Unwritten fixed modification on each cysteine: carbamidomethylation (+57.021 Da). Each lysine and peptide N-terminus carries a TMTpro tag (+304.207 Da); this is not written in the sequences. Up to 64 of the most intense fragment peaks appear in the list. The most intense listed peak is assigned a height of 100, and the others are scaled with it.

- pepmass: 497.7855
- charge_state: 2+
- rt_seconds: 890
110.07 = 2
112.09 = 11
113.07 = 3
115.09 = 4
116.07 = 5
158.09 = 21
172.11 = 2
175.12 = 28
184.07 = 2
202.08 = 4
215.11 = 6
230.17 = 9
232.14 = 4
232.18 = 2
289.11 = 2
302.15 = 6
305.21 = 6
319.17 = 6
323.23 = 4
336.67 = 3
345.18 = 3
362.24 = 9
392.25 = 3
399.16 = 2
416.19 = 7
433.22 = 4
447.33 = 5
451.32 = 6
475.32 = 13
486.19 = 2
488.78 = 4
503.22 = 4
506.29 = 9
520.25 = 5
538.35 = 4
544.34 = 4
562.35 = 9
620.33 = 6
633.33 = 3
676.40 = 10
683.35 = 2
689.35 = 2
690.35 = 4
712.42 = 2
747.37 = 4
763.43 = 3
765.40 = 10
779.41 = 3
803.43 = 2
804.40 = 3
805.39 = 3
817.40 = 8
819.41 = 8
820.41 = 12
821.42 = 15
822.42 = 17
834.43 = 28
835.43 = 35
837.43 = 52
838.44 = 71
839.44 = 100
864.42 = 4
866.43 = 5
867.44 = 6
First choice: GISNSGR
Certainty: very likely
Other possibilities: GLSNSGR, long shot
Leucine and isoleucine cannot be told apart here.
Monoisotopic mass: 993.5528 Da
Precursor mass error: +3.7 ppm
Matched intensity: 27%
Cleavages seen: 6 of 6
Precursor neutral mass: 993.556 Da
Order not shown by the fragments: none
Assignments, taking the likeliest candidate: imm(R-NH3) 112.09 | y1-NH3 158.09 | y1 175.12 | y2-NH3 215.11 | y2 232.14 | int(SNS) 289.11 | y3-NH3 302.15 | tag ion 305.21 | y3 319.17 | b1 362.24 | y4-NH3 416.19 | y4 433.22 | a2 447.33 | b2 475.32 | prec-H2O^2 488.78 | y5-NH3 503.22 | y5 520.25 | b3-H2O 544.34 | b3 562.35 | y6 633.33 | b4 676.40 | b5 763.43 | b6-NH3 803.43

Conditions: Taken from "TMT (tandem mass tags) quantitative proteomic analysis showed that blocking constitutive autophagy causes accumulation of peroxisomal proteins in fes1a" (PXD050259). In terms of species, the sample is from Arabidopsis thaliana. Sample details: material: seedlings; medium: MS solid medium. Proteins were cut into peptides with trypsin. Measured on Q Exactive HF (HCD).